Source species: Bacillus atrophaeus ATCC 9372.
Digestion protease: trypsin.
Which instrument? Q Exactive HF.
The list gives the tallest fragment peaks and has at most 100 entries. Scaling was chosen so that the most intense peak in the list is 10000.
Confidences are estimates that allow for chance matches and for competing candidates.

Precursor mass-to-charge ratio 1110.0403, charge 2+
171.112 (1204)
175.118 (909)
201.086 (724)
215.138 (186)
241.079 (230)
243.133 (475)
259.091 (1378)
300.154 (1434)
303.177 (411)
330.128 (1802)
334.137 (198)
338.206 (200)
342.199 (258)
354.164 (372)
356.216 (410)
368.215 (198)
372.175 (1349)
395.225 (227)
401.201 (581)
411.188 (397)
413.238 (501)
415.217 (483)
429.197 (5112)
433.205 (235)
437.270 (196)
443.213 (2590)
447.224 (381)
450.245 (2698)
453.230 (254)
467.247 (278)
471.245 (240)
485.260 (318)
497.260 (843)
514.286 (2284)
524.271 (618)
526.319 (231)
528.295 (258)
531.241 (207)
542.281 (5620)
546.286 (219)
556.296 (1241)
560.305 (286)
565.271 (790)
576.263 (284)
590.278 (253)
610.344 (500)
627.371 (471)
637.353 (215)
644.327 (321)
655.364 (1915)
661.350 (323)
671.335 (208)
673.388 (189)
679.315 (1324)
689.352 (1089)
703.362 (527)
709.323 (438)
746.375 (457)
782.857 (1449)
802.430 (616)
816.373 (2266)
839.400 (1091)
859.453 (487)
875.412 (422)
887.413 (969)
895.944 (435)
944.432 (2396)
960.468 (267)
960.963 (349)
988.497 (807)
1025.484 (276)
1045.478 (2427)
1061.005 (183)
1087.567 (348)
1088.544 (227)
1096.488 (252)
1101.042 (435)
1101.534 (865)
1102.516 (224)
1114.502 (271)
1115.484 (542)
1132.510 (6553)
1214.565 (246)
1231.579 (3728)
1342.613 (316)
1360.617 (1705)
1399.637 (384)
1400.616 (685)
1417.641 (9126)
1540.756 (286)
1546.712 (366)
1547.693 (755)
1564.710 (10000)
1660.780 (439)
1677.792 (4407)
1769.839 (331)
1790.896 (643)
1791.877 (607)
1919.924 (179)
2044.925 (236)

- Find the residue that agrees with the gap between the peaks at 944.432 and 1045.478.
  The match is threonine (T): gap 101.046, residue mass 101.048.

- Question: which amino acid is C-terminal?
  The residue is arginine (R).

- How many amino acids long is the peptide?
  Residues: 20.

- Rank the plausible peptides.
  - VAEEIIFGEVSTGAHNDFQR (prob. 99%)

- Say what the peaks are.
  175.118 y1 +R; 303.177 y2 +Q; 450.245 y3 +F; 565.271 y4 +D; 679.315 y5 +N; 816.373 y6 +H; 887.413 y7 +A; 944.432 y8 +G; 1045.478 y9 +T; 1132.510 y10 +S; 1231.579 y11 +V; 1360.617 y12 +E; 1417.641 y13 +G; 709.323 y13^2; 1564.710 y14 +F; 782.857 y14^2; 1677.792 y15 +I; 839.400 y15^2; 895.944 y16^2 +I; 1919.924 y17 +E; 960.468 y17^2; 171.112 b2 +VA; 300.154 b3 +E; 429.197 b4 +E; 542.281 b5 +I; 655.364 b6 +I; 802.430 b7 +F; 859.453 b8 +G; 988.497 b9 +E; 1087.567 b10 +V; 1540.756 b15; 1769.839 b17 +ND; 1114.502 y10-H2O; 1115.484 y10-NH3; 1342.613 y12-H2O; 1399.637 y13-H2O; 1400.616 y13-NH3; 1546.712 y14-H2O; 1547.693 y14-NH3; 1660.780 y15-NH3; 411.188 b4-H2O; 524.271 b5-H2O; 637.353 b6-H2O; 401.201 a4; 514.286 a5; 627.371 a6; 1101.042 parent-H2O^2; 1101.534 parent-NH3^2; 201.086 internal-AE; 215.138 internal-EI-CO; 241.079 internal-EE-H2O; 243.133 internal-EI; 259.091 internal-EE; 330.128 internal-AEE; 334.137 internal-FGE; 338.206 internal-EII-H2O; 354.164 internal-EEI-H2O; 356.216 internal-EII; 372.175 internal-EEI; 433.205 internal-FGEV; 443.213 internal-AEEI; 447.224 internal-IFGE; 485.260 internal-EEII; 960.963 y17^2 isotope

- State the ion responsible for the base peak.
  You are looking at y14 at m/z 1564.710, which corresponds to the last 14 residues (FGEVSTGAHNDFQR), charge 1+.

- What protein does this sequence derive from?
  ATP-dependent zinc metalloprotease FtsH (ftsH, A0ABN3ZFS3), residues 483 to 502.

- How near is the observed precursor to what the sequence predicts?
  The m/z calculates to 1110.0400, so the error is +0.3 ppm.